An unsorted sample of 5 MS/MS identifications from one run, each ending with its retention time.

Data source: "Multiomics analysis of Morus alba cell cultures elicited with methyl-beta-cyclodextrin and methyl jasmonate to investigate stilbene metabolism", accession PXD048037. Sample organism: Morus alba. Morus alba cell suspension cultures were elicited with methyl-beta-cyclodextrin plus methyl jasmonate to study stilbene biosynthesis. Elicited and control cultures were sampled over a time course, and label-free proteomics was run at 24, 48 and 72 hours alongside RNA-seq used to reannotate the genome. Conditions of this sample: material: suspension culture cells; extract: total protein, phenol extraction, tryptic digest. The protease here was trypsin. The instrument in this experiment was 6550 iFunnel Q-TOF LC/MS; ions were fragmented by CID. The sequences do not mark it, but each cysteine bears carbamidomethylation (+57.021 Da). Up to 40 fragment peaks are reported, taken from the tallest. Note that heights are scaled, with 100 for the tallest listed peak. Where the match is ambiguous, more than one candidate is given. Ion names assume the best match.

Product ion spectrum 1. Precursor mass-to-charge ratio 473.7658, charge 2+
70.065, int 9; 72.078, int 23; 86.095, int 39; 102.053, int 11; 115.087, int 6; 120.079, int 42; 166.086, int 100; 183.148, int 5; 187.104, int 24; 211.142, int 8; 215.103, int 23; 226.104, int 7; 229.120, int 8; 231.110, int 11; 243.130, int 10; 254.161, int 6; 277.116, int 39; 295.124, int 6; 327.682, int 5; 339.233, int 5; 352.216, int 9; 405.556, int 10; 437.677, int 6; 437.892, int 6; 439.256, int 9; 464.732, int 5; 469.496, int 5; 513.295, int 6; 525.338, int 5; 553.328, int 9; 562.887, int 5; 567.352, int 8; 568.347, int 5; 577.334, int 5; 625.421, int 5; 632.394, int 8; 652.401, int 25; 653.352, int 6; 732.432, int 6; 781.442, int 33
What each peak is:
166.086 → y1 +F
295.124 → y2 +E
732.432 → y6
215.103 → b2 +DV
553.328 → b5 +KPI
652.401 → b6 +V
781.442 → b7 +E
277.116 → y2-H2O
187.104 → a2
525.338 → a5
183.148 → PI-CO internal
211.142 → PI internal
229.120 → VE internal
439.256 → PIVE internal
70.065 → immonium P
72.078 → immonium V
86.095 → immonium L/I
102.053 → immonium E
120.079 → immonium F
Sequence: DVKPIVEF
ID confidence: probable
RT (min): 60.1

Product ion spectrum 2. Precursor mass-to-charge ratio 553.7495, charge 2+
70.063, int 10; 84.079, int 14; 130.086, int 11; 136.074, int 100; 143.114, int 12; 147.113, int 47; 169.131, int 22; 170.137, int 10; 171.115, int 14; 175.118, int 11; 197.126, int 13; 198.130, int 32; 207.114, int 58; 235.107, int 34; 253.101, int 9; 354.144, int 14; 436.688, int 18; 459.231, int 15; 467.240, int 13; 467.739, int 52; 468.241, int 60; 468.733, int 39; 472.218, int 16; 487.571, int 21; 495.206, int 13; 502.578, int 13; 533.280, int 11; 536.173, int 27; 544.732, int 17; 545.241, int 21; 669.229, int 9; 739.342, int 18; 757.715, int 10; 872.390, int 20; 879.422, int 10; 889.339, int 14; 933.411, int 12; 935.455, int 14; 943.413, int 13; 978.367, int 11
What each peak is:
147.113 → y1 +K
533.280 → y4 +EWA
872.390 → y7 +DSH
943.413 → y8 +A
472.218 → y8(2+)
235.107 → b2 +YA
889.339 → b7
130.086 → y1-NH3
739.342 → y6-H2O
207.114 → a2
545.241 → prec-NH3(2+)
136.074 → immonium Y
Sequence: YADSHEWAK
ID confidence: confident
RT (min): 14.8

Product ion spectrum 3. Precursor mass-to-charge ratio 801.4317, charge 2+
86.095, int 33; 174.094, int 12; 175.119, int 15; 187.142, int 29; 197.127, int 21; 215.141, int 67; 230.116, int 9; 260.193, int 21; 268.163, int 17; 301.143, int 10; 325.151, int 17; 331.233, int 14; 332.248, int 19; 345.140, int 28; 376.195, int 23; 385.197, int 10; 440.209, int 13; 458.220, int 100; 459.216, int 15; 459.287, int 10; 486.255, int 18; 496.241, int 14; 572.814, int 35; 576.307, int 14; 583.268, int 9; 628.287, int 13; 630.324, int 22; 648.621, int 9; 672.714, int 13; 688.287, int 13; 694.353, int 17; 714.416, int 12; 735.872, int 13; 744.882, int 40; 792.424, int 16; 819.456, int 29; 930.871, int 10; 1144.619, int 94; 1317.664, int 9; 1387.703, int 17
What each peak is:
260.193 → y2 +LK
331.233 → y3 +A
459.287 → y4 +Q
819.456 → y8
1144.619 → y11 +PDL
572.814 → y11(2+)
630.324 → y12(2+) +D
1387.703 → y14 +AG
694.353 → y14(2+)
744.882 → y15(2+) +T
215.141 → b2 +IT
458.220 → b5 +AGD
714.416 → y7-H2O
735.872 → y15-H2O(2+)
197.127 → b2-H2O
268.163 → b3-H2O
440.209 → b5-H2O
187.142 → a2
792.424 → prec-H2O(2+)
345.140 → TAGD internal
86.095 → immonium L/I
Sequence: ITAGDPDLSTTAQALK
ID confidence: probable
RT (min): 47.4

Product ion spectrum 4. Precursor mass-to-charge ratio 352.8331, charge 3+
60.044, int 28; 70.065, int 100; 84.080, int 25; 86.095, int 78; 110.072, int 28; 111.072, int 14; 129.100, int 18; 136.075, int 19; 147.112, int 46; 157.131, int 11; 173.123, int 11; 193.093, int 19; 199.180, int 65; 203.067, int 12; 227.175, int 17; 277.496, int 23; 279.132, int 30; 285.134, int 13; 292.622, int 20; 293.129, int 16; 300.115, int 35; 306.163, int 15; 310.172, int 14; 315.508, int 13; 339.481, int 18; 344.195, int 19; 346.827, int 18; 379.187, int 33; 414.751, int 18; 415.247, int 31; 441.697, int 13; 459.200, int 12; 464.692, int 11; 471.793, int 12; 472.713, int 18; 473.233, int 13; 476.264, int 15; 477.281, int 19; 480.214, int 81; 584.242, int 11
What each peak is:
147.112 → y1 +K
310.172 → y2 +Y
473.233 → y3 +Y
379.187 → y5(2+) +FH
480.214 → y7(2+) +SD
300.115 → b3 +PSD
584.242 → b5 +FH
292.622 → b5(2+)
129.100 → y1-H2O
346.827 → prec-H2O(3+)
285.134 → FH internal
60.044 → immonium S
70.065 → immonium P
84.080 → immonium K-NH3
110.072 → immonium H
136.075 → immonium Y
Sequence: PSDFHYYK
ID confidence: probable
RT (min): 22.0

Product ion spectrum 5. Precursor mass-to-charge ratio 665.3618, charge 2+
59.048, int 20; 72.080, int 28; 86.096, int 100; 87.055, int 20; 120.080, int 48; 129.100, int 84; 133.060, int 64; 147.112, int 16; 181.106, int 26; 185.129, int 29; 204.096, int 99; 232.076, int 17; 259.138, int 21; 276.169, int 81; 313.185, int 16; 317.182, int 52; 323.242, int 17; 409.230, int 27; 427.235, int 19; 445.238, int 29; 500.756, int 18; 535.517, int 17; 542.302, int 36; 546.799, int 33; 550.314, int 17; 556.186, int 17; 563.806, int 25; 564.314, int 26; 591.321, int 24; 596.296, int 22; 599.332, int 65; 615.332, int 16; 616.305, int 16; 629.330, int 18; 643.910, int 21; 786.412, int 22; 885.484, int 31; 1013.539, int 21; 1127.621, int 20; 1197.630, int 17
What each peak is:
133.060 → y1 +N
204.096 → y2 +A
317.182 → y3 +I
445.238 → y4 +Q
276.169 → b2 +FK
616.305 → b5 +PEN
786.412 → b7 +VA
885.484 → b8 +V
1013.539 → b9 +Q
563.806 → b10(2+) +I
599.332 → b11(2+) +A
185.129 → IA internal
313.185 → QIA internal
72.080 → immonium V
86.096 → immonium L/I
87.055 → immonium N
120.080 → immonium F
Sequence: FKPENVAVQIAN
ID confidence: confident
RT (min): 48.7